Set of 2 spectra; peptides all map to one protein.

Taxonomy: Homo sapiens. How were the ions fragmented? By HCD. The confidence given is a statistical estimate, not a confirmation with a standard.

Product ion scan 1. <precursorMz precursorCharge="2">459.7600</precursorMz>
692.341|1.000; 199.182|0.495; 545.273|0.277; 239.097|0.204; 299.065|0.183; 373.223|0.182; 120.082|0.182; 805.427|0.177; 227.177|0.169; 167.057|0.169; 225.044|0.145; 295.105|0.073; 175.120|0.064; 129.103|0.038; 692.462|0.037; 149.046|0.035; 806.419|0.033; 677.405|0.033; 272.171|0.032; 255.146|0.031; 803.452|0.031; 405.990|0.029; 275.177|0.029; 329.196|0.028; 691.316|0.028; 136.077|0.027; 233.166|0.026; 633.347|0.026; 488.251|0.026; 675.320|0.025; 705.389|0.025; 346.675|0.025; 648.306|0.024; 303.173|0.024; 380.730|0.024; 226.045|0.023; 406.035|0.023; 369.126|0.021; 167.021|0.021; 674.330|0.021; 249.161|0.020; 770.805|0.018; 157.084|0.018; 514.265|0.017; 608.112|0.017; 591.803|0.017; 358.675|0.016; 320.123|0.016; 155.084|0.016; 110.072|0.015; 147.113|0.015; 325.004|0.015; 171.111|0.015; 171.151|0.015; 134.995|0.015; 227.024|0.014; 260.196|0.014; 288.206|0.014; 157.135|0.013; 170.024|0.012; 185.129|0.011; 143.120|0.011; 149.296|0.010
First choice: ILFGDTPR (prob. 0.99)
Fragment assignments:
- immonium F, 120.082
- y1, 175.120
- a2, 199.182
- b2, 227.177
- y2-NH3, 255.146
- y2, 272.171
- y6(2+), 346.675
- y3, 373.223
- y4, 488.251
- y5, 545.273
- y6-H2O, 674.330
- y6-NH3, 675.320
- y6, 692.341
- y7, 805.427

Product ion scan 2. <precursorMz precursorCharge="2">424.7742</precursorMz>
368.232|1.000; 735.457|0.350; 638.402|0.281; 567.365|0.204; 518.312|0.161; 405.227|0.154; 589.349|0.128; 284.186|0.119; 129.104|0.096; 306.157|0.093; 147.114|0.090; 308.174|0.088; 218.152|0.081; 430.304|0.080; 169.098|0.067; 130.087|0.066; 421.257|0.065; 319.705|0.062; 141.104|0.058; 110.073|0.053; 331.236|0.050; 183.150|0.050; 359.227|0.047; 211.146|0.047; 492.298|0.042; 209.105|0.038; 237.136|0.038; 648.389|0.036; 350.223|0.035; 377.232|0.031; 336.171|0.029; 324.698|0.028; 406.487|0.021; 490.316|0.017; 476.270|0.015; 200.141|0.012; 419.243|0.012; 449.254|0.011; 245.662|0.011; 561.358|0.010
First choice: IPAHVIAK (prob. 0.99)
Fragment assignments:
- immonium H, 110.073
- y1-H2O, 129.104
- y1-NH3, 130.087
- internal PA-CO, 141.104
- y1, 147.114
- internal PA, 169.098
- a2, 183.150
- y2-H2O, 200.141
- internal AH, 209.105
- b2, 211.146
- y2, 218.152
- internal HV, 237.136
- y5(2+), 284.186
- internal PAH, 306.157
- internal AHV, 308.174
- y6(2+), 319.705
- y3, 331.236
- internal HVI, 350.223
- y7(2+), 368.232
- internal PAHV, 405.227
- b4, 419.243
- internal AHVI, 421.257
- y4, 430.304
- a5, 490.316
- b5, 518.312
- y5, 567.365
- internal PAHVIA, 589.349
- y6, 638.402
- y7, 735.457

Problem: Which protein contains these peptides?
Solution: SH3 domain-containing YSC84-like protein 1 (SH3YL1, Q96HL8).

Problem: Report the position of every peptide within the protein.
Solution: IPAHVIAK (36-43), ILFGDTPR (189-196).

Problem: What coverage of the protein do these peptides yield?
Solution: The peptides cover 16 of the 342 residues, i.e. 5%.